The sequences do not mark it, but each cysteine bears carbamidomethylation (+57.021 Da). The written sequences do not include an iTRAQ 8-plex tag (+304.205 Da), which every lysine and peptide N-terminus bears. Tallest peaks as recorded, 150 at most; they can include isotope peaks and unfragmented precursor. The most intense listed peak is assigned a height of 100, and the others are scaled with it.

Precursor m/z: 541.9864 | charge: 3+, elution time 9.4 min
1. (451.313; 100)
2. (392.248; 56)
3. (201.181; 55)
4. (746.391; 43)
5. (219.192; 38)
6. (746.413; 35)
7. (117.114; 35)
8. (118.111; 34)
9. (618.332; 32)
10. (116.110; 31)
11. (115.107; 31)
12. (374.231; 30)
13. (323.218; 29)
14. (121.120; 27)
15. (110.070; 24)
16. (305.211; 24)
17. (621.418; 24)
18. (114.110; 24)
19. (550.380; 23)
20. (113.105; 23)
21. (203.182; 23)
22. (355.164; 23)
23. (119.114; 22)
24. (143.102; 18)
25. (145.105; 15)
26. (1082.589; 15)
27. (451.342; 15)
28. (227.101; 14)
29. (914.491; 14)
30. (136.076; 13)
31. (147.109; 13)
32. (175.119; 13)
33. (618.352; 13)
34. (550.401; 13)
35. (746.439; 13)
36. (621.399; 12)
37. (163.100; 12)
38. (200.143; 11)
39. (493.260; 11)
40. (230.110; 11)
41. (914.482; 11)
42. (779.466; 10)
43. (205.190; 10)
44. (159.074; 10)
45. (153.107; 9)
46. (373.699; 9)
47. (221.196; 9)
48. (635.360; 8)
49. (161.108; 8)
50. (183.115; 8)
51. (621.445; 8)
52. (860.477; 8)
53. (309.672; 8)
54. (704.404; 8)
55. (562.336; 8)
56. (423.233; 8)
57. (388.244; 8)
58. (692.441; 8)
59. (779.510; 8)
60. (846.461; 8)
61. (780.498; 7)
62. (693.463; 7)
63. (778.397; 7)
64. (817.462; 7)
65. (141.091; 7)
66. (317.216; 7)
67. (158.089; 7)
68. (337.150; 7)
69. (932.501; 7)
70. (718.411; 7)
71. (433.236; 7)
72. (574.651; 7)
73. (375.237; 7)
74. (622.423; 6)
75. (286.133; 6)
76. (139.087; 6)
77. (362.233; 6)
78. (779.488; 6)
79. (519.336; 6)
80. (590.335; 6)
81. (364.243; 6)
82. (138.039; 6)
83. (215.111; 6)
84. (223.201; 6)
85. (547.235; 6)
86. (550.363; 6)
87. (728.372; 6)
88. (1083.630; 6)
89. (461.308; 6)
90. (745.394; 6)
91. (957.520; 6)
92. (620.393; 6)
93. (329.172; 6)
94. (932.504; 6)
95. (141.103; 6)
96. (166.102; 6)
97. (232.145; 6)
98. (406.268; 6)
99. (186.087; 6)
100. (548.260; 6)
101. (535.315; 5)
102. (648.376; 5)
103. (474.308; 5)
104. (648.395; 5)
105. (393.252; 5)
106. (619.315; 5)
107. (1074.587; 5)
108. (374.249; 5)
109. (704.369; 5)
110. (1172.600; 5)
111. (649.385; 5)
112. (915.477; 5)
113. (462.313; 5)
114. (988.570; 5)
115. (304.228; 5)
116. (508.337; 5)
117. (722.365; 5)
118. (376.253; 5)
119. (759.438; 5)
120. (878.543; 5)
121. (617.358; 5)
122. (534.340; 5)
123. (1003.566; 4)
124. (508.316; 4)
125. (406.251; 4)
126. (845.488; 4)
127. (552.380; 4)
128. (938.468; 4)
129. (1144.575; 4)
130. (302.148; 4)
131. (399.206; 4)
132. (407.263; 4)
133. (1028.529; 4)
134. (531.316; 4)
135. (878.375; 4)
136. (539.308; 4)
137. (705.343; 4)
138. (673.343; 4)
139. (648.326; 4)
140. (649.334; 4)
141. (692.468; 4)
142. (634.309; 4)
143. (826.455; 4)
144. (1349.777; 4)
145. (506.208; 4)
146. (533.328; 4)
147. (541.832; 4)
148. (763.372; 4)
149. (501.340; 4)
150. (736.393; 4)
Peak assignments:
* 451.313 = y1
* 550.380 = y2
* 621.418 = y3
* 692.441 = y4
* 779.488 = y5
* 878.543 = y6
* 392.248 = b1
* 618.332 = b3
* 746.391 = b4
* 932.501 = b6
* 1074.587 = b8
* 728.372 = b4-H2O
* 914.491 = b6-H2O
* 364.243 = a1
* 461.308 = a2
* 590.335 = a3
* 230.110 = internal-SAA
* 305.211 = intact tag
* 113.105 = reporter
* 114.110 = reporter
* 115.107 = reporter
* 116.110 = reporter
* 117.114 = reporter
* 118.111 = reporter
* 119.114 = reporter
* 121.120 = reporter
* 393.252 = b1 13C
* 622.423 = y3 13C
Match: SPEQVSAAVK
Certainty: high
Alternatives: n/a
Mods: only the fixed ones
Molecular formula: C57[13C]14H122N18[15N]2O22
Precursor mass error: -4.9 ppm
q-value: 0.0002
Measured neutral mass: 1622.937 Da

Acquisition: Derived from Arachis hypogaea. Experimental condition: run type: fraction series; material: shell; extract: high-pH reversed-phase peptide fraction; itraq channels: mixed treatment conditions. Protein digestion was performed with trypsin. MS used: TripleTOF 5600.